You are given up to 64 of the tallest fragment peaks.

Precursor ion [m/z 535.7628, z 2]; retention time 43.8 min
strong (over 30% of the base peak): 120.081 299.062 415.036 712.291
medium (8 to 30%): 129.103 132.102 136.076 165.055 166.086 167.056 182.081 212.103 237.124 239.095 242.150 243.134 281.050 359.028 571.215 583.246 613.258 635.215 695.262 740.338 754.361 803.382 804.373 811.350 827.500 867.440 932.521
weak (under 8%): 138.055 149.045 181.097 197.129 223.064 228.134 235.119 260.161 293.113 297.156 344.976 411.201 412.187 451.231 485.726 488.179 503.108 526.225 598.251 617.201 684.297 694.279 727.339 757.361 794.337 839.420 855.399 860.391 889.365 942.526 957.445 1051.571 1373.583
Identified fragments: 132.10 is y1 | 212.10 is b2 | 242.15 is y2-H2O | 243.13 is y2-NH3 | 260.16 is y2 | 411.20 is b4 | 526.23 is b5 | 583.25 is b6 | 684.30 is a7 | 694.28 is b7-H2O | 695.26 is b7-NH3 | 712.29 is b7 | 794.34 is b8-NH3
Possible sequences:
- NPAQDGEVQL	0.99
Modifications: none; Monoisotopic mass: 1069.5040 Da; Share of listed intensity explained: 21%; Backbone bonds with an ion: 7 of 9; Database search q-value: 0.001; Taxon: Homo sapiens

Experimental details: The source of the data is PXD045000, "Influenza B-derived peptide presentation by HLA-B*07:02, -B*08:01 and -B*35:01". Sampled organism(s): Homo sapiens. The sample: strain: C1R.B*35:01; material: B-lymphoblastoid cells; genotype: transfected with HLA-B*35:01; treatment: uninfected; extract: HLA class I peptides immunopurified with W6/32 antibody; fraction: pool 3. Was there a digestion step? No, the peptides were measured without protease treatment. MS instrument: Q Exactive.